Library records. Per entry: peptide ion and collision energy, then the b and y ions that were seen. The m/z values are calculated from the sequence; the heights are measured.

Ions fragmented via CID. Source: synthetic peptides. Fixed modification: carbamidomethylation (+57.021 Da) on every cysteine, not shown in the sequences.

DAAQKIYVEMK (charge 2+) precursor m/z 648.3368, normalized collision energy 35
187.071 50 b2
257.635 20 b5++
258.108 130 b3
278.153 460 y2
386.167 100 b4
407.196 120 y3
445.243 10 b8++
455.757 40 y7++
506.264 170 y4
509.764 20 b9++
514.262 60 b5
519.786 90 y8++
555.305 350 y9++
575.284 20 b10++
590.823 999 y10++
627.346 300 b6
669.328 539 y5
782.412 799 y6
790.409 140 b7
889.478 180 b8
910.507 649 y7
1018.520 559 b9
1038.565 150 y8
1109.602 70 y9
1149.561 140 b10

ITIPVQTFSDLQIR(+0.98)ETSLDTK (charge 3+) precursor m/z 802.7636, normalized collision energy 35
248.160 130 y2
282.155 10 y5++
328.223 80 b3
332.679 10 y6++
363.187 180 y3
476.271 210 y4
524.344 70 b5
532.285 90 y9++
563.304 330 y5
596.314 80 y10++
652.403 170 b6
652.856 110 y11++
664.351 310 y6
753.451 120 b7
753.886 290 y13++
793.394 539 y7
807.448 20 b14++
827.420 130 y14++
871.970 60 b15++
877.944 170 y15++
900.519 140 b8
922.494 430 b16++
941.973 80 y16++
950.479 470 y8
966.010 10 b17++
987.551 20 b9
991.508 30 y17++
1022.552 160 b18++
1040.034 999 y18++
1063.563 170 y9
1080.065 80 b19++
1096.576 280 y19++
1102.578 120 b10
1130.589 250 b20++
1147.100 30 y20++
1191.622 60 y10
1215.662 50 b11
1304.706 20 y11
1343.721 160 b12
1456.805 60 b13
1506.765 20 y13
1613.890 10 b14

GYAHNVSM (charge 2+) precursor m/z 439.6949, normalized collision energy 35
150.058 500 y1
215.098 20 b4++
221.092 50 b2
237.090 609 y2
292.129 30 b3
294.134 10 y5++
329.652 40 y6++
336.159 10 y3
365.169 230 b7++
411.184 40 y7++
429.188 30 b4
450.202 10 y4
543.231 30 b5
587.261 30 y5
642.299 839 b6
658.298 110 y6
729.331 999 b7